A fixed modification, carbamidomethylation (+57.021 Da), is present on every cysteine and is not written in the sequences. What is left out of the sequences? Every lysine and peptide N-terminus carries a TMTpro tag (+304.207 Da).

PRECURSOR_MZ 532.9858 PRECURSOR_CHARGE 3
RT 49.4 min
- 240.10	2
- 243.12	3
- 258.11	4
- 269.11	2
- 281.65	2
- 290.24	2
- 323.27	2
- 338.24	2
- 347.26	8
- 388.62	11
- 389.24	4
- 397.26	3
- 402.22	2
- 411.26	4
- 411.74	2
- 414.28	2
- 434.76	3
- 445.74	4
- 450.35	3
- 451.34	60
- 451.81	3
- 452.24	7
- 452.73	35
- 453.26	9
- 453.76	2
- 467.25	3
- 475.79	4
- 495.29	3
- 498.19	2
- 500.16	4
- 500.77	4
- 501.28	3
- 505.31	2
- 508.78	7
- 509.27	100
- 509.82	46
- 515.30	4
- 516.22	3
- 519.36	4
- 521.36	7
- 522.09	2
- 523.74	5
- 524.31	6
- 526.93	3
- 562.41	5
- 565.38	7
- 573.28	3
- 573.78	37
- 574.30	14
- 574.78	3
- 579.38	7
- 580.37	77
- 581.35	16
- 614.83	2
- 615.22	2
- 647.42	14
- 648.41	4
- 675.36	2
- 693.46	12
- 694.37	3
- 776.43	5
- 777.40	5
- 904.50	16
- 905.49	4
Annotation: 451.34 y1 +K | 580.37 y2 +E | 693.46 y3 +L | 411.26 y4^2+ +Q | 475.79 y5^2+ +E | 519.36 b2 +TL | 647.42 b3 +Q | 776.43 b4 +E | 388.62 b4^2+ | 904.50 b5 +Q | 452.73 b5^2+ | 509.27 b6^2+ +L | 573.78 b7^2+ +E | 562.41 y2-18 | 581.35 y2 M+1 | 648.41 b3 M+1 | 694.37 y3 M+1 | 905.49 b5 M+1
Candidate: TLQEQLEK (0.99)
Molecular formula: C58[13C]14H123N13[15N]4O22
Theoretical neutral mass: 1595.9380 Da
Mass error: -1.5 ppm
Explained intensity: 65%
From protein: Pinin (PNN, Q9H307)
Residues: 7-14
Organism: Homo sapiens
Order taken from the database: T1-L2

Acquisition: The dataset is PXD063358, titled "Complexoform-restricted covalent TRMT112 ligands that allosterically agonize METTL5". The material is from Homo sapiens. The sample: strain: Ramos; material: cells; extract: streptavidin enrichment of probe-labelled proteins (protein-directed ABPP); method: TMT multiplex, MS3, Orbitrap; multiplexed conditions: DMSO or competitors FWG-1A, FWG-1B, FWG-2A, FWG-2B (50 µM, 3 h) followed by alkyne probes FWG-3A, FWG-3B, FWG-4A, FWG-4B (10 µM, 1 h); fraction: 06. Protease for the digest: trypsin. Peptide fragmentation: CID. Fragment tolerance: 0.5 m/z.